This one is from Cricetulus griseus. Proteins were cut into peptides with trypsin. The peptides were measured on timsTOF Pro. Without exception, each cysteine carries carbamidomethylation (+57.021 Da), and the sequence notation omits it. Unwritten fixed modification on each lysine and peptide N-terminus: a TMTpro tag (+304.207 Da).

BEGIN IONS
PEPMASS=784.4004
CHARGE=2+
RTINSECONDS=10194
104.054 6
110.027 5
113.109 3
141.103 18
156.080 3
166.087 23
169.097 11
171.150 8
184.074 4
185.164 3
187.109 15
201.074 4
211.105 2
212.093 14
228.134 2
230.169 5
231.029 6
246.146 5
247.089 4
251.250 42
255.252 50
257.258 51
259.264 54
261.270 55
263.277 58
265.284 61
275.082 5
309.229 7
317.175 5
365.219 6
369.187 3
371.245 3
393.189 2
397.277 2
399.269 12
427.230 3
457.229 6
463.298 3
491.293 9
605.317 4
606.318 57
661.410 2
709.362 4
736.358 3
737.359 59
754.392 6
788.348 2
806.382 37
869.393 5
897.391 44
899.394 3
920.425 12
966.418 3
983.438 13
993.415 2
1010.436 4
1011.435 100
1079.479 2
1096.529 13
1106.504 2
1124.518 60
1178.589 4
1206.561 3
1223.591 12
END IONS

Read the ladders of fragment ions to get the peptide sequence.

The precursor at m/z 784.4004 with charge 2+ has a neutral mass of 1566.786 Da.

With a proton (1.007) as the starting point, the b ladder from the N-terminus reads:
b1 491.293: +490.286 = W with the terminal +304.21
b2 606.318: +115.025 = D
b3 737.359: +131.041 = M
b4 897.391: +160.032 = C(+57.02)
b5 1011.435: +114.044 = N
b6 1124.518: +113.083 = L/I
b7 1223.591: +99.073 = V
Going from the last b ion to the whole peptide (MH+ minus water): 326.19 = a stretch that the mass alone does not identify

These steps get as far as WDMCNLV(326.19 Da), leaving the gaps open. Any L could be I.

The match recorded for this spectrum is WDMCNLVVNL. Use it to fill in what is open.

VNL accounts for the 326.19 gap (calc. 326.195).
Peptide mass: 1566.786 Da (calculated).

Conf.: high
Ions assigned: [(1011.435, "b5"), (1124.518, "b6"), (737.359, "b3"), (606.318, "b2"), (897.391, "b4"), (1096.529, "a6"), (983.438, "a5"), (1223.591, "b7"), (491.293, "b1"), (104.054, "immonium M"), (869.393, "a4"), (246.146, "y2"), (709.362, "a3"), (463.298, "a1"), (1206.561, "b7-NH3"), (993.415, "b5-H2O"), (228.134, "y2-H2O"), (1106.504, "b6-H2O")]